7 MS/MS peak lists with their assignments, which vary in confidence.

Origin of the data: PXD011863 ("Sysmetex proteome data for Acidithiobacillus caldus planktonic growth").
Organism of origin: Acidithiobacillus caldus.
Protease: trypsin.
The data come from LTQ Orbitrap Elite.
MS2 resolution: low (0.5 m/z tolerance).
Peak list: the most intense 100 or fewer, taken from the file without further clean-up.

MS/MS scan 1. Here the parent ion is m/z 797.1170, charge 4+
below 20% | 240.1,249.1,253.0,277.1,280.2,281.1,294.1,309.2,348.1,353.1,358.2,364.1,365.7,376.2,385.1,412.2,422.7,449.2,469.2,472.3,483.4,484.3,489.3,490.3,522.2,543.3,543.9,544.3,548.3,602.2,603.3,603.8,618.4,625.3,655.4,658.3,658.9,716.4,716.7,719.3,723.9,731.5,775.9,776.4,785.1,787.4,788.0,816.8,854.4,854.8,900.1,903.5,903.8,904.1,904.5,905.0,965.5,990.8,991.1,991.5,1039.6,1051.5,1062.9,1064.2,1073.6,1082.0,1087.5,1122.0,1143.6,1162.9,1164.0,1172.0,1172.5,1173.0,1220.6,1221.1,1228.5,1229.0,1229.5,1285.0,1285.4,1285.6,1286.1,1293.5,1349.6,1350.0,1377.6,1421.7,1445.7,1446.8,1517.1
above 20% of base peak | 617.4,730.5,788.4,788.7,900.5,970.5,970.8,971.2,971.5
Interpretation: none found

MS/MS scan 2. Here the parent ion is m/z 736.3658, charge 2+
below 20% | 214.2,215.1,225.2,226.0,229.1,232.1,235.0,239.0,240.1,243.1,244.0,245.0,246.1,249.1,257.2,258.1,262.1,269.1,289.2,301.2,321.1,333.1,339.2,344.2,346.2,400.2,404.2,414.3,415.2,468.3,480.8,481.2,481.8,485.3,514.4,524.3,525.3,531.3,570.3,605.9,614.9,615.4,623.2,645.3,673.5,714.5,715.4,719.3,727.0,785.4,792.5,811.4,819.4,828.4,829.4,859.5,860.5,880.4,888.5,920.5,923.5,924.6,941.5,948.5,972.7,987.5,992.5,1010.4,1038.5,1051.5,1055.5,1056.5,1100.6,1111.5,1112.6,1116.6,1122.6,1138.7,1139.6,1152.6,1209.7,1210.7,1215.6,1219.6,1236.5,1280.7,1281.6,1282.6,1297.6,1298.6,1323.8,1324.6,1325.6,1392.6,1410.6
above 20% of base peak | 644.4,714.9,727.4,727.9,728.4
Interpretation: no confident match

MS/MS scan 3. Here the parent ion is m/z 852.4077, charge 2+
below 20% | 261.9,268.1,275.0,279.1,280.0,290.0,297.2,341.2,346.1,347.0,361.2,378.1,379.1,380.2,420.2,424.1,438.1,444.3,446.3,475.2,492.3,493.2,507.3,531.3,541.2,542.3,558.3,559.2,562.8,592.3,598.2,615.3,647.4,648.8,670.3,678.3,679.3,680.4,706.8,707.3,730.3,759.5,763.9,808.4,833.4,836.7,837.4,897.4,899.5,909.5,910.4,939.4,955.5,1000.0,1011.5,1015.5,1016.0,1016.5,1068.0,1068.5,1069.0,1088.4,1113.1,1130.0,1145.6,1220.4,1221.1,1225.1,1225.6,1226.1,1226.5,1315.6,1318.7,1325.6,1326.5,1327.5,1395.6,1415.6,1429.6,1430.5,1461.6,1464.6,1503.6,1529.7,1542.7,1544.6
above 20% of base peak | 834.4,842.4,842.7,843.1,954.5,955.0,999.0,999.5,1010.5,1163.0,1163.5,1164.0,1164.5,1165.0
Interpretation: unknown

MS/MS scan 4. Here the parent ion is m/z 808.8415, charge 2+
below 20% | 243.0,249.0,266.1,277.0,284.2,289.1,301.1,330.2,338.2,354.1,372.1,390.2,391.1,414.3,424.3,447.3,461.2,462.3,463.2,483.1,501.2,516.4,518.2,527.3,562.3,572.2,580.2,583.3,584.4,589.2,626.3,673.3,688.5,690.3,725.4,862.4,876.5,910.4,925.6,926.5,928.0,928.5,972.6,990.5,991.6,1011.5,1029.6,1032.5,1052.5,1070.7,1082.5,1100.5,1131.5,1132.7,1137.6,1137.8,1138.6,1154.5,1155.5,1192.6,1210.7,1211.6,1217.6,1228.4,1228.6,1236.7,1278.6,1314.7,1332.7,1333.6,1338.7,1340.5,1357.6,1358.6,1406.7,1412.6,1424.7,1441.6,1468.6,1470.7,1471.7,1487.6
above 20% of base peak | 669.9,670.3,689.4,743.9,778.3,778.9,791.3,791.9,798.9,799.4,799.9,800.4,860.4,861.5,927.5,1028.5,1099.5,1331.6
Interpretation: not identified

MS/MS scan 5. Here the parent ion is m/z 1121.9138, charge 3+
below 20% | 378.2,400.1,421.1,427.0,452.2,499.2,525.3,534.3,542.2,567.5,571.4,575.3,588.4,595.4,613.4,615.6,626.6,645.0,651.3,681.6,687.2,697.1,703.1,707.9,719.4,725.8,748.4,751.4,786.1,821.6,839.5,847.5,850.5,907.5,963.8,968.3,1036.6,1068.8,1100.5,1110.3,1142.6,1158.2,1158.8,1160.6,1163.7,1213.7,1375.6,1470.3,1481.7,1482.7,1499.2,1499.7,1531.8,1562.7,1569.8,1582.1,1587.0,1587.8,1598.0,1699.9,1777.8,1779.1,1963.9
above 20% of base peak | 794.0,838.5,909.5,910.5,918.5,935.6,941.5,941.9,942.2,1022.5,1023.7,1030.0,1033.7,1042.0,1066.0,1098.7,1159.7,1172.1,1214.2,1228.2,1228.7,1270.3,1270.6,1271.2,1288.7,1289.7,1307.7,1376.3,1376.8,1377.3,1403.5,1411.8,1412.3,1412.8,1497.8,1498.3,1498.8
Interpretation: GLAQGDAPDLATRVEGLLGQIEHLASYGENLR
ID confidence: 0.99
Mods: none; Formula: C145H235N43O49; Protein match: Uncharacterized protein (BAE27_08040, A0A1E7YMT1); Taxon: Acidithiobacillus caldus
Assigned peaks: 588.4 y5, 751.4 y6 +Y, 838.5 y7 +S, 909.5 y8 +A, 1022.5 y9 +L, 1159.7 y10 +H, 1288.7 y11 +E, 645.0 y11(2+), 794.0 y14(2+) +GQI, 1699.9 y15 +L, 850.5 y15(2+), 907.5 y16(2+) +L, 935.6 y17(2+) +G, 786.1 y21(3+), 1213.7 y22(2+) +A, 1270.6 y23(2+) +L, 847.5 y23(3+), 1376.3 y25(2+) +PD, 1411.8 y26(2+) +A, 941.9 y26(3+), 1497.8 y28(2+) +GD, 1042.0 y29(3+) +Q, 427.0 b5, 542.2 b6 +D, 613.4 b7 +A, 1777.8 b18, 1228.2 b24(2+), 1481.7 b29(2+), 1142.6 y10-NH3, 1569.8 y14-NH3, 525.3 b6-NH3, 595.4 b7-H2O, 1587.0 y14 or b31-NH3(2+), 839.5 y7 iso1, 910.5 y8 iso1, 1023.7 y9 iso1, 1160.6 y10 iso1

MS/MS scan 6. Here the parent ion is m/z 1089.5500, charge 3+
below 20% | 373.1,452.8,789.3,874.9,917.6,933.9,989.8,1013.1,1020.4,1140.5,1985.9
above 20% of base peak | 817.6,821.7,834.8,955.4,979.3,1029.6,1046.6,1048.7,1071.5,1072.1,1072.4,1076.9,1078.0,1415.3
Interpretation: none found

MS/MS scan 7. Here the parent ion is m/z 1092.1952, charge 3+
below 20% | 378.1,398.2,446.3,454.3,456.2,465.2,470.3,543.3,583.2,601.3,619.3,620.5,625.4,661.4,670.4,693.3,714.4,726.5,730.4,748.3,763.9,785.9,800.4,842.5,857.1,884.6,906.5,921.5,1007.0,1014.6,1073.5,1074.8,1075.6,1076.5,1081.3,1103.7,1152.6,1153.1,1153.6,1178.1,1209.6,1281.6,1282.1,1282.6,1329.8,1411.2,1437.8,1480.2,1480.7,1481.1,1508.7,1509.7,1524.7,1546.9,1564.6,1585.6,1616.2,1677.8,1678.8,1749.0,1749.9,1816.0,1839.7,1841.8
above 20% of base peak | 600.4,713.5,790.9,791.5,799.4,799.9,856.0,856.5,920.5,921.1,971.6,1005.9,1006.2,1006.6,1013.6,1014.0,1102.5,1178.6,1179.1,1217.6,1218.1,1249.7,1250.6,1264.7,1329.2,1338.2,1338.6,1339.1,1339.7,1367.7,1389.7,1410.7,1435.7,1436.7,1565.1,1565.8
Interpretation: SGDPVYEGDVRTLHALEWFMEELGPEGIK
ID confidence: 0.99
Mods: none; Formula: C147H220N36O47S
Assigned peaks: 446.3 y4, 543.3 y5 +P, 600.4 y6 +G, 713.5 y7 +L, 842.5 y8 +E, 971.6 y9 +E, 1102.5 y10 +M, 1249.7 y11 +F, 625.4 y11(2+), 1435.7 y12 +W, 1677.8 y14 +LE, 1749.0 y15 +A, 1178.1 y20(2+), 785.9 y20(3+), 1565.8 y27(2+), 456.2 b5, 619.3 b6 +Y, 748.3 b7 +E, 1389.7 b13, 763.9 b14(2+) +H, 799.4 b15(2+) +A, 856.0 b16(2+) +L, 1013.6 b18(2+) +EW, 1152.6 b20(2+) +FM, 1282.1 b22(2+) +EE, 1338.2 b23(2+) +L, 1546.9 y13-H2O, 1585.6 y28-H2O(2+), 730.4 b7-H2O, 920.5 b17(2+) or b9, 1005.9 b27(3+) or y26(3+), 1564.6 b28(2+) or y13, 714.4 y7 iso1, 1103.7 y10 iso1, 1250.6 y11 iso1, 1436.7 y12 iso1, 1678.8 y14 iso1